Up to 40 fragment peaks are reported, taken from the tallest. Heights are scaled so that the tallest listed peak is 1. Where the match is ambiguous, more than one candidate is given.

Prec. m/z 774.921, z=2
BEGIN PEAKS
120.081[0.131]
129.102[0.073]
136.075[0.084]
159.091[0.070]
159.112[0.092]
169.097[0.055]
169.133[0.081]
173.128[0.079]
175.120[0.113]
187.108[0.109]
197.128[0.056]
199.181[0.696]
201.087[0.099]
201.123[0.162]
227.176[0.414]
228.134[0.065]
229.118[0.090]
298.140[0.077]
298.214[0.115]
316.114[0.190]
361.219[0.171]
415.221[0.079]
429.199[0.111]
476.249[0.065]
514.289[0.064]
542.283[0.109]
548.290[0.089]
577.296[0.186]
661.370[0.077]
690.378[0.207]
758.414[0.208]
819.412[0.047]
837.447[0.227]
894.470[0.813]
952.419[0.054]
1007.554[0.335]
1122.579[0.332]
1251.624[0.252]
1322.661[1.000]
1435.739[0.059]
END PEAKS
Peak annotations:
y1 +R 175.120
y3 +SV 361.219
y4 +D 476.249
y5 +T 577.296
y6 +L 690.378
y7 +F 837.447
y8 +G 894.470
y9 +L 1007.554
y10 +D 1122.579
y11 +E 1251.624
y12 +A 1322.661
y13 +I 1435.739
b2 +II 227.176
b3 +A 298.214
b5 +ED 542.283
a2 199.181
a5 514.289
internal-SV-CO 159.112
internal-SV-H2O 169.097
internal-SV 187.108
internal-AE 201.087
internal-DL-CO 201.123
internal-DL 229.118
internal-AED 316.114
internal-IAED 429.199
immonium F 120.081
What it could be:
1. IIAEDLGFLTDSVR (confidence 0.99)
Elemental formula: C69H113N17O23
Explained intensity: 84%
Cleavages seen: 12 of 13
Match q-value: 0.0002
From protein: 4-alpha-glucanotransferase (malQ, B0MEM1)
Protein positions: 305-318
Taxon: Anaerostipes caccae

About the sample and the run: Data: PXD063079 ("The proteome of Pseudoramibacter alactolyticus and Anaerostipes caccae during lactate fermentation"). The study covers Anaerostipes caccae and Pseudoramibacter alactolyticus. Sample details: material: cells; time: mid-exponential phase. Proteins were digested with trypsin. The mass spectrometer used was Q Exactive, with HCD as the fragmentation method.